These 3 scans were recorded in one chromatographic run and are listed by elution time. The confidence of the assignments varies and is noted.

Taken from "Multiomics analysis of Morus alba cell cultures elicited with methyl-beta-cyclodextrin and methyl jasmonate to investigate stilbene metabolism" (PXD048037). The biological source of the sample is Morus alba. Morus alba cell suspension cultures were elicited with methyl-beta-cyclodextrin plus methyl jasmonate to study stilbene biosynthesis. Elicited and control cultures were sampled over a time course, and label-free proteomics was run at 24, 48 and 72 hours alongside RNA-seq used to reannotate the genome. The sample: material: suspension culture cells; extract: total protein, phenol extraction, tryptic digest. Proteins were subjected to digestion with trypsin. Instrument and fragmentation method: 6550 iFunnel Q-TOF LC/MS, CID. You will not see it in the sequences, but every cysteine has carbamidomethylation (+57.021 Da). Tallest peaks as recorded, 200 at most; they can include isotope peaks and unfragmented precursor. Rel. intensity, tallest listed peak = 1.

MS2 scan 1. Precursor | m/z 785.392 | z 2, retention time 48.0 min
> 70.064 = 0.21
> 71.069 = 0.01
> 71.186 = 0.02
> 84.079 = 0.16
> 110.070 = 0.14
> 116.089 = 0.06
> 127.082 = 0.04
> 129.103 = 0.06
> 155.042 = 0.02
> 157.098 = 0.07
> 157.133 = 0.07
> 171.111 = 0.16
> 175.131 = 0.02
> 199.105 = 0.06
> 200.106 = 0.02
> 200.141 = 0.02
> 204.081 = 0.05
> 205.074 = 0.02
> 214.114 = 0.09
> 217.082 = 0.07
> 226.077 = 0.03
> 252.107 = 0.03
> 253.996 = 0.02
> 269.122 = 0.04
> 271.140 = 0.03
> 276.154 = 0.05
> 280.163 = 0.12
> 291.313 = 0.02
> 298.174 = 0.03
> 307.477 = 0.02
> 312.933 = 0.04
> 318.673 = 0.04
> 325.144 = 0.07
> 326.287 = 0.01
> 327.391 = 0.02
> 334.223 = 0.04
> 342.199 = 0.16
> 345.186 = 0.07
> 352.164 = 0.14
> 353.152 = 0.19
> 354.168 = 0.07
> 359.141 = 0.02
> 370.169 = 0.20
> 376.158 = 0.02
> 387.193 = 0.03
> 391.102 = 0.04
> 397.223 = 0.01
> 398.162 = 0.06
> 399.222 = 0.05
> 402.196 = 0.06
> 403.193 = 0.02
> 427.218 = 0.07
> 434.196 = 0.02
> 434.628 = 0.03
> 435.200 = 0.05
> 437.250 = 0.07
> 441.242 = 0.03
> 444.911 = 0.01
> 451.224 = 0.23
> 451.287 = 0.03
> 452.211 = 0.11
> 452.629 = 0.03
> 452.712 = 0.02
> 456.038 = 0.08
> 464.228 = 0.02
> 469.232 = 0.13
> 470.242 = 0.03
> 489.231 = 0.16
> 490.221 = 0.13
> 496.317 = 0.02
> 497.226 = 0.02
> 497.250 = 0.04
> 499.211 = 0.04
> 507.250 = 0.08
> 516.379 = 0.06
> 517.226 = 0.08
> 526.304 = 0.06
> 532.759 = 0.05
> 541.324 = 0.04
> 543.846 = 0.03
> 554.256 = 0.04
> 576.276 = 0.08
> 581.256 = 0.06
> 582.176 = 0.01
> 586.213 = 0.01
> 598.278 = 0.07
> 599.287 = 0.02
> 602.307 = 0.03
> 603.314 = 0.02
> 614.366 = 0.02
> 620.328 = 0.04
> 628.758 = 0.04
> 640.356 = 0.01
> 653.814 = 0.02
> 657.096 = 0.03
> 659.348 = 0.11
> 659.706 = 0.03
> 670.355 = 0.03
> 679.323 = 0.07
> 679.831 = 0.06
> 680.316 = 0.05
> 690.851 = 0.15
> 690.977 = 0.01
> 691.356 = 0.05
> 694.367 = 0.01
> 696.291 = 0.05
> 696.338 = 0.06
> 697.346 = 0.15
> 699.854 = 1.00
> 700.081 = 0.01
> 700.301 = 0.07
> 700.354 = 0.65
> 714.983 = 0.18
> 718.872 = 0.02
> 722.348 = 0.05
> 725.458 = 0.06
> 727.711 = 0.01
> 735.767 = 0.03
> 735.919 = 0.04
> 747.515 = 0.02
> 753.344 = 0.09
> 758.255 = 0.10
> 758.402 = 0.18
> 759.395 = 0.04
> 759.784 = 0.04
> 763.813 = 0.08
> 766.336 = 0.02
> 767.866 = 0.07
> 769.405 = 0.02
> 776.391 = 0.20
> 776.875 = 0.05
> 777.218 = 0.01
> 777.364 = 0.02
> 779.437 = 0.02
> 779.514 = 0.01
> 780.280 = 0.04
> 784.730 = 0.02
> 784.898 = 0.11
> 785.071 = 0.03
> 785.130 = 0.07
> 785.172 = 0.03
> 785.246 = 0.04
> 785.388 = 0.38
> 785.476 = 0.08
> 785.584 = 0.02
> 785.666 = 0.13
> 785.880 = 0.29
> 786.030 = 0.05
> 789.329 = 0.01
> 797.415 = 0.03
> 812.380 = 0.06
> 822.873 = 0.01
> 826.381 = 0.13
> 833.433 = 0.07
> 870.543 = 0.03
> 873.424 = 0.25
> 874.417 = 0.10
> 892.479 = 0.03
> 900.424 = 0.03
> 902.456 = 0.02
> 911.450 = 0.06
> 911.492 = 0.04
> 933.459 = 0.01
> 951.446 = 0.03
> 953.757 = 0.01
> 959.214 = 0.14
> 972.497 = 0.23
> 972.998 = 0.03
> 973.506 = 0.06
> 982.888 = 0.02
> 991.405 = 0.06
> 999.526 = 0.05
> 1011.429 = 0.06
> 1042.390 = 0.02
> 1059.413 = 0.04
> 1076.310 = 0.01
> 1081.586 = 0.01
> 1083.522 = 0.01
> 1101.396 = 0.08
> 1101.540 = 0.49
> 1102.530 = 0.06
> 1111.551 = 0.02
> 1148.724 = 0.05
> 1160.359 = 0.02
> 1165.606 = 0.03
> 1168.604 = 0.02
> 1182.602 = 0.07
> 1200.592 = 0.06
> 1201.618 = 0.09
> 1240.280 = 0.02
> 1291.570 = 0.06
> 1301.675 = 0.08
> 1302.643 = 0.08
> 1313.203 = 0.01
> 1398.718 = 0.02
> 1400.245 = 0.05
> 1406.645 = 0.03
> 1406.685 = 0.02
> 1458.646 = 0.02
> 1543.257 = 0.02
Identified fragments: 402.196 = y_4, 489.231 = y_5 +S, 602.307 = y_6 +L, 659.348 = y_7 +G, 758.402 = y_8 +V, 873.424 = y_9 +D, 972.497 = y_10 +V, 1101.540 = y_11 +E, 1200.592 = y_12 +V, 1301.675 = y_13 +T, 1398.718 = y_14 +P, 699.854 = y_14 2+, 269.122 = b_3 +GNP, 370.169 = b_4 +T, 469.232 = b_5 +V, 598.278 = b_6 +E, 697.346 = b_7 +V, 812.380 = b_8 +D, 911.450 = b_9 +V, 129.103 = y_1-H2O, 1083.522 = y_11-H2O, 1182.602 = y_12-H2O, 690.851 = y_14-H2O 2+, 155.042 = b_2-NH3, 352.164 = b_4-H2O, 353.152 = b_4-NH3, 451.224 = b_5-H2O, 452.211 = b_5-NH3, 581.256 = b_6-NH3, 680.316 = b_7-NH3, 951.446 = b_10-NH3, 1406.645 = b_15-NH3, 441.242 = a_5, 776.391 = precursor-H2O 2+, 776.875 = precursor-NH3 2+, 785.388 = precursor 2+, 157.098 = internal VG, 171.111 = internal GL, 199.105 = internal PT, 280.163 = internal PTV-H2O, 298.174 = internal PTV, 427.218 = internal PTVE, 70.064 = imm(P), 71.069 = imm(P) iso1, 200.106 = internal PT iso1, 603.314 = y_6 iso1, 691.356 = y_14-H2O 2+ iso1, 700.354 = y_14 2+ iso1, 973.506 = y_10 iso1
Peptide: GNPTVEVDVGLSN[Ammonia-loss]GTK (prob. 0.70)

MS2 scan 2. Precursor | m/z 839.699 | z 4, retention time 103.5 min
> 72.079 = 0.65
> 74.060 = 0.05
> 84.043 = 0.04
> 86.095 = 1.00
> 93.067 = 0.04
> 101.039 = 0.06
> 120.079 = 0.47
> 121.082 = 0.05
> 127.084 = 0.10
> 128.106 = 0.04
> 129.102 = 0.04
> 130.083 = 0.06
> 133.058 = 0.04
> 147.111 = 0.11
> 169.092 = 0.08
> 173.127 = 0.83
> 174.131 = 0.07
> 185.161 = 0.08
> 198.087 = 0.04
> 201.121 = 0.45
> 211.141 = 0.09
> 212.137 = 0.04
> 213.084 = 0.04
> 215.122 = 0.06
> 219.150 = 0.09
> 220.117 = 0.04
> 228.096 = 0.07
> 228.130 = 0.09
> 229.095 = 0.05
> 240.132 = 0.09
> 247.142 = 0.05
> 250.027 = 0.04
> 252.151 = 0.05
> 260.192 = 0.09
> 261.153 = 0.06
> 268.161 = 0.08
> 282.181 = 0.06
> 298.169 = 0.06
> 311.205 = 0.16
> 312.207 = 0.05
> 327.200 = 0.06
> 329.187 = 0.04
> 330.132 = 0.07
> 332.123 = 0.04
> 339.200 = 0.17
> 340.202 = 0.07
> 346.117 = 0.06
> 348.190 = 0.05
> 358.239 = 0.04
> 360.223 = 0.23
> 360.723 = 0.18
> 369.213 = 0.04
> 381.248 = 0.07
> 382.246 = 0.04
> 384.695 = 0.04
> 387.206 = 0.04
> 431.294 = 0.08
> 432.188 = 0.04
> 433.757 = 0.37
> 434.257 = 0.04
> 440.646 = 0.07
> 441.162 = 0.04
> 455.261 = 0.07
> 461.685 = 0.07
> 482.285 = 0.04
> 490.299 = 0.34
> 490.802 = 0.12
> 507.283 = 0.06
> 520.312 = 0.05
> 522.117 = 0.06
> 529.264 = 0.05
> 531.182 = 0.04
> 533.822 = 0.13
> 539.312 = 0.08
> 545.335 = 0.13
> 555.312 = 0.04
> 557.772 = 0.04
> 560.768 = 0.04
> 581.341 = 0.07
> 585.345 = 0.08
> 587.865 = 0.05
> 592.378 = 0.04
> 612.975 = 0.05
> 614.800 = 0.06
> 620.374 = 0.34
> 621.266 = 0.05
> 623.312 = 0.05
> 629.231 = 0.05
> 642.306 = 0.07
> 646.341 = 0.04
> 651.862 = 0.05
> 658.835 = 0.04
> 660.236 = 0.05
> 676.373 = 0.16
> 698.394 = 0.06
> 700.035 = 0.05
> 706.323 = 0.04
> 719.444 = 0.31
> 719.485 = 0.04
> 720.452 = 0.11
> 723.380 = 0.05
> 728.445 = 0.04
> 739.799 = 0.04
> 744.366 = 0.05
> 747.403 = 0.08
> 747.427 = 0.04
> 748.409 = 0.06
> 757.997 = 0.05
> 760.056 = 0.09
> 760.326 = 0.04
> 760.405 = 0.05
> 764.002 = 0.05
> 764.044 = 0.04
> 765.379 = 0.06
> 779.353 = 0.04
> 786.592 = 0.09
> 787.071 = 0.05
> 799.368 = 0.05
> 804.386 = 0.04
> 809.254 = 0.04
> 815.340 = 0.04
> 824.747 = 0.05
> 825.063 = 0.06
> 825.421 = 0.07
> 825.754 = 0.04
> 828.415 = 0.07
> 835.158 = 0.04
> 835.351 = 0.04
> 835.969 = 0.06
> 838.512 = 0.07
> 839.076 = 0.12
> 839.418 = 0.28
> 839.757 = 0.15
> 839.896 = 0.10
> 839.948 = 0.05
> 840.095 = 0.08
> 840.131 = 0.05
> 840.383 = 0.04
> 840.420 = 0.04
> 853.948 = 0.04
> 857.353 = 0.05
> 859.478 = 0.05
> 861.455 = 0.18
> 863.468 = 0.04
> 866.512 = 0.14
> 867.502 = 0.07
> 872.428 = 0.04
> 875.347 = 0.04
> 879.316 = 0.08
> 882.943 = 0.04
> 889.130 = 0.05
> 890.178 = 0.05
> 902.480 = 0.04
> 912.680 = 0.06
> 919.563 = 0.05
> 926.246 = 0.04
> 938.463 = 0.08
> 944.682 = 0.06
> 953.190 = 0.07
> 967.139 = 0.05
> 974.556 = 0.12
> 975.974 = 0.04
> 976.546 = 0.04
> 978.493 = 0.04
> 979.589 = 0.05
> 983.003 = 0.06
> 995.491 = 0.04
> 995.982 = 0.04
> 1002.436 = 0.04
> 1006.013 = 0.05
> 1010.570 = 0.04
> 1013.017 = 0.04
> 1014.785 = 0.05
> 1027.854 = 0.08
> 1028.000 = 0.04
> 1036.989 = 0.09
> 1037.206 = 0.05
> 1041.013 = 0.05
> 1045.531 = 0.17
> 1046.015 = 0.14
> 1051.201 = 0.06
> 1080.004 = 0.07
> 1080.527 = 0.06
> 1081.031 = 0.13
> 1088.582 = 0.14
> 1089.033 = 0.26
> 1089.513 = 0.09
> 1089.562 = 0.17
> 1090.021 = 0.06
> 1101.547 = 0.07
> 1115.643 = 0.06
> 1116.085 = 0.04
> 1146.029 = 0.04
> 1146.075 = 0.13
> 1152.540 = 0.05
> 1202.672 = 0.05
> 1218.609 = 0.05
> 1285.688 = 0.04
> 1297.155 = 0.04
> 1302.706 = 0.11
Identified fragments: 147.111 = y_1 +K, 74.060 = y_1 2+, 260.192 = y_2 +L, 431.294 = y_3 +K[Carbamyl], 545.335 = y_4 +N, 676.373 = y_5 +M, 747.403 = y_6 +A, 861.455 = y_7 +N, 1088.582 = y_9 +NL, 1302.706 = y_11 +TL, 651.862 = y_11 2+, 764.044 = y_21 3+, 201.121 = b_2 +TV, 298.169 = b_3 +P, 369.213 = b_4 +A, 539.312 = b_6 +AV, 919.563 = b_10, 129.102 = y_1-H2O, 130.083 = y_1-NH3, 1285.688 = y_11-NH3, 872.428 = y_15-NH3 2+, 1036.989 = y_19-NH3 2+, 1080.004 = y_20-H2O 2+, 173.127 = a_2, 228.130 = internal LN, 240.132 = internal PAA, 247.142 = internal VF, 268.161 = internal VPA, 282.181 = internal PAI, 339.200 = internal VPAA, 348.190 = internal FLS, 360.223 = internal IVF, 381.248 = internal VPAI, 72.079 = imm(V), 84.043 = imm(E-H2O), 86.095 = imm(L/I), 120.079 = imm(F), 121.082 = imm(F) iso1, 174.131 = a_2 iso1, 340.202 = internal VPAA iso1, 748.409 = y_6 iso1
Peptide: TVPAAVPAIVFLSGGQSEEEATLNLNAMNK[Carbamyl]LK (prob. 0.35) / TVPAAVPAIVFLSGGQSEEEATLNLNAMNKLK[Carbamyl] (prob. 0.05)
The site of the modification is ambiguous.

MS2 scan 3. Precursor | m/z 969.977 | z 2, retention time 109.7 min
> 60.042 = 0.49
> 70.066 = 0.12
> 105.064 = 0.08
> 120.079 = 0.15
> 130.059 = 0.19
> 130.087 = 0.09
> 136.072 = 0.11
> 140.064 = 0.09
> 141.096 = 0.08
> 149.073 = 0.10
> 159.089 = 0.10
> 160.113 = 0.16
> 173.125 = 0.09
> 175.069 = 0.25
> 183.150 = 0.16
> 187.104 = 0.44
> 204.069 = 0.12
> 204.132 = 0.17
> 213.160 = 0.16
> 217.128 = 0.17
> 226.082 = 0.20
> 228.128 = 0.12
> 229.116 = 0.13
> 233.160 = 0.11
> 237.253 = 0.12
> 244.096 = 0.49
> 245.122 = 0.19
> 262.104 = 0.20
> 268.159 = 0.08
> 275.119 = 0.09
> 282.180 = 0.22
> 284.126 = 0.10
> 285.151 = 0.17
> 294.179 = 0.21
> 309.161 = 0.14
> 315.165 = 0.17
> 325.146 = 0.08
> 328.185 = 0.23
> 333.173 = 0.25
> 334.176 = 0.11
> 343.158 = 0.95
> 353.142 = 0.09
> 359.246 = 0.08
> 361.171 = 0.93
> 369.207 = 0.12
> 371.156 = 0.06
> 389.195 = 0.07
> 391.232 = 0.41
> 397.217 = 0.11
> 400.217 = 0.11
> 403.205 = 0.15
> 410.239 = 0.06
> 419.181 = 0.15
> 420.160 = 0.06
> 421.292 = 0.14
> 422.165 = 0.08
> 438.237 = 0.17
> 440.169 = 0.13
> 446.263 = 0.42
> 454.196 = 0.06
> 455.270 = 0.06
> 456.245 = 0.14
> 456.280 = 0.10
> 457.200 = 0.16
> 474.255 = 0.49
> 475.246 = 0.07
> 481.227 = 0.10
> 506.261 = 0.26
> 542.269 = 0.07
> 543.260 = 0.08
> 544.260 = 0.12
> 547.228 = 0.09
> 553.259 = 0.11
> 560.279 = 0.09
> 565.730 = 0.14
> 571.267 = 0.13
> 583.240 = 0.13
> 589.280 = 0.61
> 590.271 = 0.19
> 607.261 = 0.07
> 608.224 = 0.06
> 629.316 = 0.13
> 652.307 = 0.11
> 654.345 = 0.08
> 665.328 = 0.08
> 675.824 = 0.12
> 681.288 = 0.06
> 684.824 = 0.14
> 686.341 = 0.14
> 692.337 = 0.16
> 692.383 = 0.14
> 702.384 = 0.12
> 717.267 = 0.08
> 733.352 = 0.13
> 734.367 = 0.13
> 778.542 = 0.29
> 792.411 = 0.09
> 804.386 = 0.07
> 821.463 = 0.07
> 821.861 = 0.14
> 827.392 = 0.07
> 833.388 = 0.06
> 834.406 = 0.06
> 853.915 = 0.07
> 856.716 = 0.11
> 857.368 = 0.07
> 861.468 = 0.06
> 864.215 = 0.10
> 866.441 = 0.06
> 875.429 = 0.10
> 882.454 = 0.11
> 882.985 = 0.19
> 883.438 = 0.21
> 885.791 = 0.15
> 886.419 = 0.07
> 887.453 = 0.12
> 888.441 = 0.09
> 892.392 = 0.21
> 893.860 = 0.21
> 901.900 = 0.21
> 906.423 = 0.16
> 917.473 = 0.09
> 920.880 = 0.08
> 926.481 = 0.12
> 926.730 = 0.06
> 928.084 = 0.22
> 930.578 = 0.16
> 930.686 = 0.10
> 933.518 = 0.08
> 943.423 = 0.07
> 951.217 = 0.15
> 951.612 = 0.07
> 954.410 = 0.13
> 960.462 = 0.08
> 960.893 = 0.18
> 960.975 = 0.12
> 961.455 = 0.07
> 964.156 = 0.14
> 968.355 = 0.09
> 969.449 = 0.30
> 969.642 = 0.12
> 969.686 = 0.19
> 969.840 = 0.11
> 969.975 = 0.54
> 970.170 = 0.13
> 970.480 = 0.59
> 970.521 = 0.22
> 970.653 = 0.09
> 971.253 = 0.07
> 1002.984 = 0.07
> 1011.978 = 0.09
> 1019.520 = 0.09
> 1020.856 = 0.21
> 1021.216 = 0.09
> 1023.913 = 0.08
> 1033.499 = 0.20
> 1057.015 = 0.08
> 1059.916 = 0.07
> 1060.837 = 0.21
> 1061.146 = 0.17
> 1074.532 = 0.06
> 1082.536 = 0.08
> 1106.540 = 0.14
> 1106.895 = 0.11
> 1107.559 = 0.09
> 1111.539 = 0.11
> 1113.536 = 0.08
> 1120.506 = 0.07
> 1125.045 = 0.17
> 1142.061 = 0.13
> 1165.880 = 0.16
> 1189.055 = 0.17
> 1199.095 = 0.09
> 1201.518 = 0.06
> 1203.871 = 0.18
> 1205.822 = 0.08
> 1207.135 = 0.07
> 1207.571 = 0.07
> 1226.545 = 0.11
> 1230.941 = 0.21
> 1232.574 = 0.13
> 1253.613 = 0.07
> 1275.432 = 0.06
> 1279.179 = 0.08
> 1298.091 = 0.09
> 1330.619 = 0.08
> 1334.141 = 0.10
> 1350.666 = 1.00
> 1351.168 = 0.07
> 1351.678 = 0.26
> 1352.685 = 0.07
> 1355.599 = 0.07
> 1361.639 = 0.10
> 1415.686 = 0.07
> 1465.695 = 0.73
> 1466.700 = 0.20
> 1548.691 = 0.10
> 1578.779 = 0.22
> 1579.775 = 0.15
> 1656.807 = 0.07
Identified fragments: 294.179 = y_2 +FK, 391.232 = y_3 +P, 506.261 = y_4 +D, 692.337 = y_5 +W, 906.423 = y_7 +DV, 1019.520 = y_8 +L, 1106.540 = y_9 +S, 1253.613 = y_10 +F, 1350.666 = y_11 +P, 1465.695 = y_12 +D, 733.352 = y_12 2+, 1578.779 = y_13 +L, 175.069 = b_2 +SS, 262.104 = b_3 +S, 361.171 = b_4 +V, 474.255 = b_5 +L, 589.280 = b_6 +D, 686.341 = b_7 +P, 833.388 = b_8 +F, 130.087 = y_1-NH3, 244.096 = b_3-H2O, 343.158 = b_4-H2O, 456.245 = b_5-H2O, 571.267 = b_6-H2O, 1415.686 = b_13-H2O, 333.173 = a_4, 960.975 = precursor-H2O 2+, 969.975 = precursor 2+, 328.185 = internal VLD, 70.066 = imm(P), 120.079 = imm(F), 159.089 = imm(W), 334.176 = a_4 iso1, 970.480 = precursor 2+ iso1, 1351.678 = y_11 iso1, 1352.685 = y_11 iso2, 1466.700 = y_12 iso1, 1579.775 = y_13 iso1
Peptide: SSSVLDPFSLDVWDPFK (prob. 0.75)